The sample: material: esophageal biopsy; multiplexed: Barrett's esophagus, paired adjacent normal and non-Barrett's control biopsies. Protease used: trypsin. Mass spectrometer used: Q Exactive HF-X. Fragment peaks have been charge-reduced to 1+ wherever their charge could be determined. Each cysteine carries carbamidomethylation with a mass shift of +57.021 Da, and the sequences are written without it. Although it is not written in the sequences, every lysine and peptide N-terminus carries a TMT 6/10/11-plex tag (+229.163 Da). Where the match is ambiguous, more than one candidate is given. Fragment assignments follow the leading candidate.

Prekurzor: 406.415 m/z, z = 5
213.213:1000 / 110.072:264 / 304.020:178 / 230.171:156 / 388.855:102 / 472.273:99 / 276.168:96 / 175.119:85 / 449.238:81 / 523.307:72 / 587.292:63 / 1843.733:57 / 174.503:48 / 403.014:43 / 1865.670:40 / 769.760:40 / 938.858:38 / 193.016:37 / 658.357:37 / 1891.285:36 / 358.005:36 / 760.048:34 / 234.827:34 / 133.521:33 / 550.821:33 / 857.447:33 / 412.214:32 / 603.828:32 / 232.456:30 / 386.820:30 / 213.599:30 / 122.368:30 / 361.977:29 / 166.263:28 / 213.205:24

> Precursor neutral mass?
From (m/z − 1.00728) × 5 we get 2027.039 Da.

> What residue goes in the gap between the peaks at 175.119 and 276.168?
With a residue mass of 101.048, threonine (T) matches the gap of 101.049.

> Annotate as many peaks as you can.
110.072 [Imm-H]; 175.119 [y1+]; 230.171 [intact tag]; 276.168 [y2+]; 403.014 [parent-NH3^5]; 412.214 [y7++]; 472.273 [b2+]; 523.307 [b5++]; 587.292 [y5+]

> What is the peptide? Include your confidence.
1. QNTDKCHVSSHTR, very high, 99%

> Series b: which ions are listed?
b2 and b5.

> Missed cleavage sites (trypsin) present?
Number missed: 1, directly after K5.

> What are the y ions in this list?
y1, y2, y5 and y7.

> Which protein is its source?
Sickle tail protein homolog (KIAA1217, Q5T5P2), residues 1312 to 1324.